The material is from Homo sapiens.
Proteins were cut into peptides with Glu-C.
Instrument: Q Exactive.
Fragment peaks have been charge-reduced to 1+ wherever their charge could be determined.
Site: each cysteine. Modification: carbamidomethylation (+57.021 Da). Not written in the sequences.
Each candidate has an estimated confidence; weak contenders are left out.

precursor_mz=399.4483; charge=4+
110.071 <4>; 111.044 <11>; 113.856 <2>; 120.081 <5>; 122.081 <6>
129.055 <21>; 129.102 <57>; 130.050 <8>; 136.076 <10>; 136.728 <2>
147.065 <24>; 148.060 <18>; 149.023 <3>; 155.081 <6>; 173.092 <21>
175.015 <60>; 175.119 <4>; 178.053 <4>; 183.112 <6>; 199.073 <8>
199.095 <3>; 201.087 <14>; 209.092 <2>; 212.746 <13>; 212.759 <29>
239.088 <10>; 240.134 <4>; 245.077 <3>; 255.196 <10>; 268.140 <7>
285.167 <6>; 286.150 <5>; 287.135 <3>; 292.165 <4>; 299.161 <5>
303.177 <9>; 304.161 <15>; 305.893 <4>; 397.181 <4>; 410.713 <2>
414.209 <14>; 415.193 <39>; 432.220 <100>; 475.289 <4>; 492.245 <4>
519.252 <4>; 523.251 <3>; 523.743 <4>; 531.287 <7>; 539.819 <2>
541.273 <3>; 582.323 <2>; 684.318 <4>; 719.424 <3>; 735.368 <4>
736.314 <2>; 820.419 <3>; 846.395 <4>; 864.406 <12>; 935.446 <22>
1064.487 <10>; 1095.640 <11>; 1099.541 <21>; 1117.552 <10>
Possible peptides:
1. AEKYKAEDEVQRE, very strong, 99%
Calculated monoisotopic mass: 1593.7635 Da | Precursor error: +0.4 ppm | Bonds covered: 8 of 12 | Neutral mass: 1593.764 Da | Residues the ladder does not order: A1-E2, K3-Y4, K5-E7
Interpreted peaks:
130.05  y1-H2O
136.08  imm Y
148.06  y1
173.09  a2
201.09  b2
245.08  int(ED)
285.17  int(QR)
286.15  y2-H2O
287.14  y2-NH3
292.17  int(KY)
304.16  y2
410.71  b7++
414.21  y3-H2O
415.19  y3-NH3
432.22  y3
492.25  b4
523.74  b9-H2O++
531.29  y4
820.42  b7
935.45  b8
1064.49  b9